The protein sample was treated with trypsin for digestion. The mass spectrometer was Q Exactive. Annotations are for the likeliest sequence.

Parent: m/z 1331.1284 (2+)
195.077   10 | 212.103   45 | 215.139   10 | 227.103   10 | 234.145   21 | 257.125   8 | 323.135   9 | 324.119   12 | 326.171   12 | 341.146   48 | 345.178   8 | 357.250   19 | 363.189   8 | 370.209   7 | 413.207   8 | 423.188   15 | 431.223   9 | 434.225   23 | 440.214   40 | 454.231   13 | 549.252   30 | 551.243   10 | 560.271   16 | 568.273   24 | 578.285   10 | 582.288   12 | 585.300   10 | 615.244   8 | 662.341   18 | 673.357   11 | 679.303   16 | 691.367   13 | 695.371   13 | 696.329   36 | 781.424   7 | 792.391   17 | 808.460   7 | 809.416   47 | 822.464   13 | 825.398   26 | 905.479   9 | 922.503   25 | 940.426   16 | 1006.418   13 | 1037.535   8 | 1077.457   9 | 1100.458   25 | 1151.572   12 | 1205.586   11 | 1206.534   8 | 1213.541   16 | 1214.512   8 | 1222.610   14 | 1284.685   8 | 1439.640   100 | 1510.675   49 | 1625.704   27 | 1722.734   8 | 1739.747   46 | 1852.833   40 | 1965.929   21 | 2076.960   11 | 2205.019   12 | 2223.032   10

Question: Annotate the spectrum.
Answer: y2 at 234.145 | y3 at 363.189 | y4 at 434.225 | y5 at 549.252 | y6 at 662.341 | y7 at 825.398 | y8 at 940.426 | y9 at 1100.458 | y10 at 1213.541 | y12 at 1439.640 | y13 at 1510.675 | y14 at 1625.704 | y15 at 1739.747 | y16 at 1852.833 | y17 at 1965.929 | b2 at 212.103 | b3 at 341.146 | b4 at 440.214 | b5 at 568.273 | b6 at 696.329 | b7 at 809.416 | b8 at 922.503 | b10 at 1151.572 | b11 at 1222.610 | y3-H2O at 345.178 | y15-NH3 at 1722.734 | y18-NH3 at 2076.960 | y19-NH3 at 2205.019 | b2-NH3 at 195.077 | b3-H2O at 323.135 | b3-NH3 at 324.119 | b4-NH3 at 423.188 | b5-NH3 at 551.243 | b6-NH3 at 679.303 | b7-NH3 at 792.391 | b8-NH3 at 905.479 | b11-NH3 at 1205.586 | a7 at 781.424 | int(PE) at 227.103 | int(QQ) at 257.125 | int(PEV) at 326.171 | int(QQL) at 370.209 | int(PEVQ) at 454.231 | int(PEVQQ) at 582.288 | int(PELC[Carbamidomethyl]D) at 615.244 | int(PEVQQL) at 695.371

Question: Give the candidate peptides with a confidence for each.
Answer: NPEVQQLLNDAPELC[Carbamidomethyl]DYLDAESK, firm

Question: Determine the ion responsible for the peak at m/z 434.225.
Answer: The signal at m/z 434.225 corresponds to y4, namely the last 4 residues (AESK), charge 1+.

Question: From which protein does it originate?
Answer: Histidine--tRNA ligase (hisS, Q7N705), residues 212 to 234.

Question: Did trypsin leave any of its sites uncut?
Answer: No missed cleavages.